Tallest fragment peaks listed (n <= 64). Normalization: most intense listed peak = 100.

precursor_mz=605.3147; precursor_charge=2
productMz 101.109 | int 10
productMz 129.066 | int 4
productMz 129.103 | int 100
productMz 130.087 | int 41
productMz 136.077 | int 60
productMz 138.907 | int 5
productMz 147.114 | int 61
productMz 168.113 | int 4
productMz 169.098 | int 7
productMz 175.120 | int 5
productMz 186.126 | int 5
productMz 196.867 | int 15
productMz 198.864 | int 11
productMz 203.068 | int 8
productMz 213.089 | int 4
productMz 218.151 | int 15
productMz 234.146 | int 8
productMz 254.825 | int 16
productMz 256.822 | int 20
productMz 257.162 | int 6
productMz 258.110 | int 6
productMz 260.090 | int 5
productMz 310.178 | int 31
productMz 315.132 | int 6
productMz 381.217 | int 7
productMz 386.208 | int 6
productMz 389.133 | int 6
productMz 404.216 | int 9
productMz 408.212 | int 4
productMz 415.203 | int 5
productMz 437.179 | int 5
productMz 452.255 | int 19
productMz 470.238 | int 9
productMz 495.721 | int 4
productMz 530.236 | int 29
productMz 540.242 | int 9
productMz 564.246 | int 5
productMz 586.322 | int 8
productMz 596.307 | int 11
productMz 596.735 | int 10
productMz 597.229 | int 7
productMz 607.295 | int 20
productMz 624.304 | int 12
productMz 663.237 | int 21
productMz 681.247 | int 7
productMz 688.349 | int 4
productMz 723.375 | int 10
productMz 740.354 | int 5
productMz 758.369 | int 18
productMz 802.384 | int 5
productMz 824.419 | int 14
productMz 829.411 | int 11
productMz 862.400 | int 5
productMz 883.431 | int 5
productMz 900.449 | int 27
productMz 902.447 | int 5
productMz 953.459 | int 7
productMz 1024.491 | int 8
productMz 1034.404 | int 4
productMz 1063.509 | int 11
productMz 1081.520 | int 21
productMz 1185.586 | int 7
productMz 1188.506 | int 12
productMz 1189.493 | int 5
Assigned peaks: a(1) (101.109); internal GA (129.066); y(1)-18 (129.103); y(1)-17 (130.087); imm(Y) (136.077); y(1) (147.114); b(2)-18 (168.113); b(2)-17 (169.098); b(2) (186.126); b(3) (257.162); internal GAE (258.110); y(2) (310.178); internal GDAA (315.132); y(3) (381.217); b(4) (386.208); b(9)^2+ (415.203); y(4) (452.255); b(6) (586.322); prec-18^2+ (596.307); y(6) (624.304); y(7) (723.375); b(8)-18 (740.354); b(8) (758.369); y(8) (824.419); b(9) (829.411); b(10)-17 (883.431); b(10) (900.449); y(9) (953.459); y(10) (1024.491); b(11) (1063.509); y(11) (1081.520)
Putative peptide: KGAETVGDAAYK (confidence 0.99)
Mass error: +9.2 ppm
Intensity explained: 64%
Protein's organism: Candida albicans
Measured neutral mass: 1208.615 Da
Order taken from the database: G7-D8
Another precursor seems to contribute: RTPDFANSSSK (2+, m/z 605.30): y(2) (234.146); y(4) (408.212); b(4) (470.238); b(6) (688.349); b(7) (802.384)

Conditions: The sample derives from Candida albicans. Sample details: material: isolated mitochondria; extract: FASP trypsin digest. Digested with trypsin. MS instrument: LTQ Orbitrap Elite | fragmentation: HCD.